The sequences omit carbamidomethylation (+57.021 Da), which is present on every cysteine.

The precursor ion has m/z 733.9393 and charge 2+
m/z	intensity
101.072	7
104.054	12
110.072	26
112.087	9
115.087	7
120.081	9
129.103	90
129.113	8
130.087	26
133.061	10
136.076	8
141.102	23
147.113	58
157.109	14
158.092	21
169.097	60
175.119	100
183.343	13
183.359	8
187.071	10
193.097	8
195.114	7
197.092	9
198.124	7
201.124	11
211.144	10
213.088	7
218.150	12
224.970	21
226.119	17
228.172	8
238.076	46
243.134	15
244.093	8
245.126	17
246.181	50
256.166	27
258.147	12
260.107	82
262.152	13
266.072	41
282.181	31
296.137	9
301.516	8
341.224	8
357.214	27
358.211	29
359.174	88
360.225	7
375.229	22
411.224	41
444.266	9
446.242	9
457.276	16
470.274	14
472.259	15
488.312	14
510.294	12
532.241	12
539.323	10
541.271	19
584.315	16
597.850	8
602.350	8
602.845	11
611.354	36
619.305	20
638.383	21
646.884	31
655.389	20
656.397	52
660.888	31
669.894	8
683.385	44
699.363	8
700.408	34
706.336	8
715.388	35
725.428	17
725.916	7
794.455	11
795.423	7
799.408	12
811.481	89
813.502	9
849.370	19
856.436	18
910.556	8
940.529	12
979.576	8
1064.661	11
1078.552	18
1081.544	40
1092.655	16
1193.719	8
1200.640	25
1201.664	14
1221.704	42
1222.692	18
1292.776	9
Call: RALENVKPALEVK (secure)
Calculated monoisotopic mass: 1465.8617 Da
Explained intensity: 42%
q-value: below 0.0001
Residues whose order the peaks leave open: R1-L3, P8-A9
Marked peaks:
- 147.113: y_1
- 246.181: y_2
- 375.229: y_3
- 488.312: y_4
- 656.397: y_6
- 341.224: b_3
- 470.274: b_4
- 584.315: b_5
- 683.385: b_6
- 811.481: b_7
- 979.576: b_9
- 1092.655: b_10
- 1221.704: b_11
- 611.354: b_11++
- 660.888: b_12++
- 129.103: y_1-H2O
- 130.087: y_1-NH3
- 228.172: y_2-H2O
- 357.214: y_3-H2O
- 638.383: y_6-H2O
- 1222.692: y_11-NH3
- 1292.776: y_12-H2O
- 646.884: y_12-H2O++
- 794.455: b_7-NH3
- 602.350: b_11-H2O++
- 602.845: b_11-NH3++
- 129.113: a_1
- 655.389: a_6
- 1064.661: a_10
- 725.428: parent-NH3++
- 282.181: internal PAL
- 411.224: internal PALE
- 510.294: internal PALEV
- 112.087: imm(R-NH3)

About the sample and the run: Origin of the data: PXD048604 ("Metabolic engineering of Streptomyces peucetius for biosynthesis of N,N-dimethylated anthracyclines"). Species sampled: Streptomyces peucetius subsp. caesius. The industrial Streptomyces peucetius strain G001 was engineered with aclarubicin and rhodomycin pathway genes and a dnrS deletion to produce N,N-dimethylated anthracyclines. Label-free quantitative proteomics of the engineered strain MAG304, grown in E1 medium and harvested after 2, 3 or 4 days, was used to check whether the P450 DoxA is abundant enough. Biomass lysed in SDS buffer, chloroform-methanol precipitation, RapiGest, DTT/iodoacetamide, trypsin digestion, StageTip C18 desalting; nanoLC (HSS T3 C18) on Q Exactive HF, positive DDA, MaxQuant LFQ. The digestion used trypsin. The instrument in this experiment was Q Exactive HF; ions were fragmented by HCD.